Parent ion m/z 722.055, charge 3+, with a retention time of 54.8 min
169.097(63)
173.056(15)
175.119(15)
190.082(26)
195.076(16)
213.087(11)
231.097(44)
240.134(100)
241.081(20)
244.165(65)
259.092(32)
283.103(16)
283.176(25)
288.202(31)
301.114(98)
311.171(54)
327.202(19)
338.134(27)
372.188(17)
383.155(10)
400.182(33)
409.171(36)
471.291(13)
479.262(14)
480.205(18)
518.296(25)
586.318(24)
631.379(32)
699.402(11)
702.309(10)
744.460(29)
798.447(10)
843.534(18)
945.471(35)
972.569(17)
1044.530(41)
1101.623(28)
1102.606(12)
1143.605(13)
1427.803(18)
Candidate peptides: {"EEPAAAPAPTKEEVLLTEIR": "near certain"}
Formula: C95H158N24O33
Calculated monoisotopic mass: 2163.1423 Da
Bond coverage: 11 of 19
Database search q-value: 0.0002
Protein: Large-conductance mechanosensitive channel (mscL, P0A743)
Organism: Escherichia coli
Precursor neutral mass: 2163.143 Da
Stretches of unproven order: P3-A6, P7-A8, P9-K11, T17-E18
Matched peaks: 175.12 -> y1+ | 231.10 -> a2+ | 240.13 -> internal PAA | 241.08 -> b2-H2O+ | 259.09 -> b2+ | 288.20 -> y2+ | 311.17 -> internal PAAA | 327.20 -> internal PTK | 338.13 -> b3-H2O+ | 409.17 -> b4-H2O+ | 479.26 -> internal PAAAPA | 480.21 -> b5-H2O+ | 518.30 -> y4+ | 631.38 -> y5+ | 744.46 -> y6+ | 798.45 -> y14++ | 843.53 -> y7+ | 972.57 -> y8+ | 1101.62 -> y9+ | 1427.80 -> y12+

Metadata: The sample derives from Escherichia coli. Conditions of this sample: run type: fraction series; material: cells; pool: peptides of all growth temperatures (37°C and 42°C); extract: high pH reversed-phase peptide fraction. Proteins were proteolysed with trypsin. The mass spectrometer was Q Exactive.